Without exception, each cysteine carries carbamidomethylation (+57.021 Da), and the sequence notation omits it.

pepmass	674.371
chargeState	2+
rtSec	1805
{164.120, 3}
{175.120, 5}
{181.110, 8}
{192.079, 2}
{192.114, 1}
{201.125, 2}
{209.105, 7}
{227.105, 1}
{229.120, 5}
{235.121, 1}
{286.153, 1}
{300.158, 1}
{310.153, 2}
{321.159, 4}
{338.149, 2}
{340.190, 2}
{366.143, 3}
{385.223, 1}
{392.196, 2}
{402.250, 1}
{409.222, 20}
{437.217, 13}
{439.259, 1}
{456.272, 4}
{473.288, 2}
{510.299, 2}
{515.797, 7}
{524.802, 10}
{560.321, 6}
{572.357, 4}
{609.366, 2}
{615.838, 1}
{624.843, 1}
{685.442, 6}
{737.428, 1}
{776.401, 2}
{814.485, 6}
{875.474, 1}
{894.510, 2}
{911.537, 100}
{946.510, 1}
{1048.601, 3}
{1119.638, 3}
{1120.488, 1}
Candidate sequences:
1. VEAHPELVAVQR: very high
Modifications: none | Elemental formula: C59H98N18O18 | Calculated mass: 1346.7306 Da | Bond coverage: 10 of 11 | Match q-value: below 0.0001 | From protein: Pre-mRNA-processing factor 39 isoform X1 (LOC113504863, A0A7E5WSK8) | Protein positions: 707-718 | Taxon: Trichoplusia ni
Peak labels: y(1) 175.120, AH-CO internal 181.110, a(2) 201.125, AH internal 209.105, PE internal 227.105, b(2) 229.120, HP internal 235.121, y(2)-NH3 286.153, b(3) 300.158, EAH internal 338.149, PEL internal 340.190, y(3)-NH3 385.223, y(3) 402.250, a(4) 409.222, b(4) 437.217, PELV internal 439.259, y(8)²⁺ 456.272, y(4) 473.288, PELVA internal 510.299, y(9)-H2O²⁺ 515.797, y(9)²⁺ 524.802, y(10)²⁺ 560.321, y(5) 572.357, PELVAV internal 609.366, y(11)-H2O²⁺ 615.838, y(11)²⁺ 624.843, y(6) 685.442, b(7) 776.401, y(7) 814.485, b(8) 875.474, y(8)-NH3 894.510, y(8) 911.537, b(9) 946.510, y(9) 1048.601, y(10) 1119.638

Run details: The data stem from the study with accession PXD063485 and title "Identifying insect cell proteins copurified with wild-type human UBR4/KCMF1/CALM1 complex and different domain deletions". Organism of origin: Trichoplusia ni. Conditions of this sample: strain: High Five cells; material: purified recombinant human UBR4/KCMF1/CALM1 complex with copurified insect proteins; extract: HisTrap affinity and size-exclusion purification. The proteins had been digested by trypsin. The spectra come from Orbitrap Exploris 480, and fragmentation was by HCD.